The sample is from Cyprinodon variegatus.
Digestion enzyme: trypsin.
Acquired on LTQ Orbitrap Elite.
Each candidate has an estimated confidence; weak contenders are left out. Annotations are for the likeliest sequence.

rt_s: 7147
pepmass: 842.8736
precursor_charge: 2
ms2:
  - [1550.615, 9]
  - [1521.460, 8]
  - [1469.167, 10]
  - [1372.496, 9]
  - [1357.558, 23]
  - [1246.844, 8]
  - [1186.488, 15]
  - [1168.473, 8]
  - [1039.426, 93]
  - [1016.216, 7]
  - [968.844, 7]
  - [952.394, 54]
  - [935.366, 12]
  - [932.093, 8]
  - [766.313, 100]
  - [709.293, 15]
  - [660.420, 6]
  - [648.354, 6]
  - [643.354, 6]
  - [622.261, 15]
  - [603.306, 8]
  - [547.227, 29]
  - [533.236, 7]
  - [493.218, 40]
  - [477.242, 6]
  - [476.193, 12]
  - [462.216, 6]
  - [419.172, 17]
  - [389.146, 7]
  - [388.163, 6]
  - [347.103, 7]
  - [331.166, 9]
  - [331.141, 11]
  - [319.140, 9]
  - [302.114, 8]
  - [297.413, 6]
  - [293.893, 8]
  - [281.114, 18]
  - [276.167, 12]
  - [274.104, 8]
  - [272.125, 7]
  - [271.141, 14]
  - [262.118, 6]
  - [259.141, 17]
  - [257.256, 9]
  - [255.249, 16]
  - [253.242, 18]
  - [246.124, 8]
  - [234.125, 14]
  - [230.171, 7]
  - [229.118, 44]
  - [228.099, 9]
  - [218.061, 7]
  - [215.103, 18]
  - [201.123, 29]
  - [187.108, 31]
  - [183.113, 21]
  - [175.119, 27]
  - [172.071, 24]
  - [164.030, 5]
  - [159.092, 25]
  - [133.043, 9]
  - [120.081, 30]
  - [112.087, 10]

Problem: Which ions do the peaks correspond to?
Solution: [(175.12, "y(1)+"), (276.17, "y(2)+"), (493.22, "y(4)+"), (622.26, "y(5)+"), (709.29, "y(6)+"), (766.31, "y(7)+"), (952.39, "y(8)+"), (1039.43, "y(9)+"), (1186.49, "y(10)+"), (1357.56, "y(12)+"), (229.12, "b(2)+"), (259.14, "y(2)-NH3+"), (419.17, "y(3)-NH3+"), (476.19, "y(4)-NH3+"), (935.37, "y(8)-NH3+"), (1168.47, "y(10)-H2O+"), (201.12, "a(2)+"), (172.07, "int(GN)"), (187.11, "int(DV-CO)"), (215.10, "int(DV)"), (218.06, "int(GC(cam))"), (234.13, "int(NF-CO)"), (262.12, "int(NF)"), (271.14, "int(VGN)"), (272.13, "int(DVG)"), (274.10, "int(GSE)"), (319.14, "int(GNF)"), (331.14, "int(SWG)"), (347.10, "int(EGC(cam))"), (112.09, "imm(R-NH3)"), (120.08, "imm(F)"), (133.04, "imm(C(cam))"), (159.09, "imm(W)")]

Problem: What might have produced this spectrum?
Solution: LDVGNFSWGSEGC(cam)TR
Confidence: confident, 99%

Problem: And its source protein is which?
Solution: 40S ribosomal protein S8 (A0A3Q2EBP2), residues 90 to 104.

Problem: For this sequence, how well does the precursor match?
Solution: Calculated m/z: 842.8728; error: +0.9 ppm.

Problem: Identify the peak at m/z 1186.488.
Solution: The m/z 1186.488 peak is y(10)+, meaning the last 10 residues (FSWGSEGCTR), charge 1+.

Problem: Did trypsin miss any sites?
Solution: No missed cleavages.